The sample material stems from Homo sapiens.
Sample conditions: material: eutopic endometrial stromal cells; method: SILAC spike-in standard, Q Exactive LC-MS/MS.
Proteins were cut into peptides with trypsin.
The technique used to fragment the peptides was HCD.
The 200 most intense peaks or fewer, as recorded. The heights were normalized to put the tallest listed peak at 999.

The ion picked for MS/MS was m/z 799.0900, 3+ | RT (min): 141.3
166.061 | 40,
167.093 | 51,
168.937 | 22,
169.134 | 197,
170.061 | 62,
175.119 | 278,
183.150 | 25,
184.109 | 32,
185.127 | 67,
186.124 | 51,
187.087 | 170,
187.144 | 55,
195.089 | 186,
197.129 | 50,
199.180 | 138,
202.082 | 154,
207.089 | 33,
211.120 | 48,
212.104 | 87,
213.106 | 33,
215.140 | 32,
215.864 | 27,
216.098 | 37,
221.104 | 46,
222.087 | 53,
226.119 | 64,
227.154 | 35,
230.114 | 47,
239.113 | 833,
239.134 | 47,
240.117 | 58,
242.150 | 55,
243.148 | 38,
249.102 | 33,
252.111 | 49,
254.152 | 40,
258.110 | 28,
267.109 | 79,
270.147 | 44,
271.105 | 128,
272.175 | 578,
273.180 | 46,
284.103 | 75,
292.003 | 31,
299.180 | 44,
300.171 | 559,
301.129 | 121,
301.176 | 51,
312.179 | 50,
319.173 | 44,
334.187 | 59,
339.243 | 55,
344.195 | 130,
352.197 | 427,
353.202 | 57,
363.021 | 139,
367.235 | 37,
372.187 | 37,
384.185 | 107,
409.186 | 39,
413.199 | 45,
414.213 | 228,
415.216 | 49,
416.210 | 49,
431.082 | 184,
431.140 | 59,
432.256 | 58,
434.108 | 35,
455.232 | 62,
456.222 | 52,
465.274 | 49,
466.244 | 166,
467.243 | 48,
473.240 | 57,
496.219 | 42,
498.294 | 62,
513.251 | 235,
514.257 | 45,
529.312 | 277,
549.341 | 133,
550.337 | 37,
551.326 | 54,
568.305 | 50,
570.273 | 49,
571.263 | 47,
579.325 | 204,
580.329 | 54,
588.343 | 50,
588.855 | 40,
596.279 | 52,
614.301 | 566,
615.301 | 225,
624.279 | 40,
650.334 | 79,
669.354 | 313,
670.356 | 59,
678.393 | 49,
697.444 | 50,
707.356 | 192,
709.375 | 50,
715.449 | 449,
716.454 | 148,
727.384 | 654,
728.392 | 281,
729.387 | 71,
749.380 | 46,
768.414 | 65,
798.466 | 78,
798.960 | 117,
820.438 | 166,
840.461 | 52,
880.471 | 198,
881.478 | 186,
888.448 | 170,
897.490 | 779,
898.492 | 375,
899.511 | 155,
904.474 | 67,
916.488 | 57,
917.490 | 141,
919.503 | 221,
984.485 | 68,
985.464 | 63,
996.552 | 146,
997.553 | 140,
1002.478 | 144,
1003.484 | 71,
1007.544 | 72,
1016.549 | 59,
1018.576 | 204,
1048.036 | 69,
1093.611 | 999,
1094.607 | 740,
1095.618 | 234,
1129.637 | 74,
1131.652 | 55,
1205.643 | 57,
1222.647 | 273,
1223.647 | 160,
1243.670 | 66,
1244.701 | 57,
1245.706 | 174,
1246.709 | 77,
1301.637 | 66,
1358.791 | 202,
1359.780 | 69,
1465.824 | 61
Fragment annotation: 175.119 is y1 +R; 312.179 is y2 +H; 513.251 is y4 +SN; 614.301 is y5 +T; 727.384 is y6 +L; 840.461 is y7 +I; 897.490 is y8 +G; 996.552 is y9 +V; 1093.611 is y10 +P; 1222.647 is y11 +E; 1048.036 is y19++; 300.171 is b2 +IW; 414.213 is b3 +N; 1301.637 is b11; 749.380 is b13++ +PV; 409.186 is y3-NH3; 496.219 is y4-NH3; 596.279 is y5-H2O; 709.375 is y6-H2O; 880.471 is y8-NH3; 1205.643 is y11-NH3; 570.273 is b5-H2O; 272.175 is a2; 254.152 is PVG internal; 344.195 is TNK internal; 367.235 is PVGI internal; 372.187 is NKE internal; 273.180 is a2 13C; 301.176 is b2 13C; 415.216 is b3 13C; 514.257 is y4 13C; 615.301 is y5 13C; 728.392 is y6 13C; 881.478 is y8-NH3 13C; 898.492 is y8 13C; 997.553 is y9 13C; 1094.607 is y10 13C; 1095.618 is y10 13C2; 1223.647 is y11 13C
Candidates, best first:
#1 IWNSSLQTNKEPVGILTSNHR picked at isotope +1, probability 0.90
Formula: C104H168N32O33
Theoretical neutral mass: 2393.2452 Da
Protein match: Carnitine O-acetyltransferase (CRAT, P43155)
Location: 236-256
Neutral mass: 2394.248 Da (M+1 peak)